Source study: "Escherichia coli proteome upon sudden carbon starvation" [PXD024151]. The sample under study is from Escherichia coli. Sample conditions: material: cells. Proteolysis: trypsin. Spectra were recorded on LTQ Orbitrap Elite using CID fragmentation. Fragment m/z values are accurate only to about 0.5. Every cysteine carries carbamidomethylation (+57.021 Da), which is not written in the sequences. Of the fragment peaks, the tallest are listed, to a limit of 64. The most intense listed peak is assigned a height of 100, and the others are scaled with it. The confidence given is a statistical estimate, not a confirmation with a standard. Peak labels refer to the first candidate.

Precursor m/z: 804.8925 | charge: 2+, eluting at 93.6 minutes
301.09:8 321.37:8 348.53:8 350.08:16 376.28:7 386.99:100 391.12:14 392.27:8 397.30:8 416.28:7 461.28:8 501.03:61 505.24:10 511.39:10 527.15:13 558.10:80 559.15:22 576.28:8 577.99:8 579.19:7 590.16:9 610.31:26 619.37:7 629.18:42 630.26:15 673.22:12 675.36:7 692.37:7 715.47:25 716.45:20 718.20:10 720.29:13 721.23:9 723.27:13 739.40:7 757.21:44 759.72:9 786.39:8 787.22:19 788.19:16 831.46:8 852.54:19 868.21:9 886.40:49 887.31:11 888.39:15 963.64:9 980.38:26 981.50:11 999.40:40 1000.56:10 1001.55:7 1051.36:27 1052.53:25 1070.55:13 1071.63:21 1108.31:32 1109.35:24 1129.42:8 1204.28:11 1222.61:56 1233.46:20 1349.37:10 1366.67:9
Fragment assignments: 386.99 y3, 558.10 y5, 501.03 y4, 1222.61 b11, 886.40 y8, 757.21 y7, 629.18 y6, 999.40 y9, 1108.31 b10, 1051.36 b9, 610.31 b5, 980.38 b8, 1109.35 b10 13C, 559.15 y5 13C, 1233.46 y11, 630.26 y6 13C, 1070.55 y10, 723.27 b6, 981.50 b8 13C, 887.31 y8 13C, 1000.56 y9 13C, 868.21 y8-H2O, 376.28 b3
Interpretation: IFDYALEQAGNPDR
ID confidence: 99%
Chemical formula: C71H105N19O24
Calculated mass: 1607.7580 Da
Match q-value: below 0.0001
Species: Escherichia coli
Measured neutral mass: 1607.770 Da
Stretches of unproven order: I1-D3, P12-R14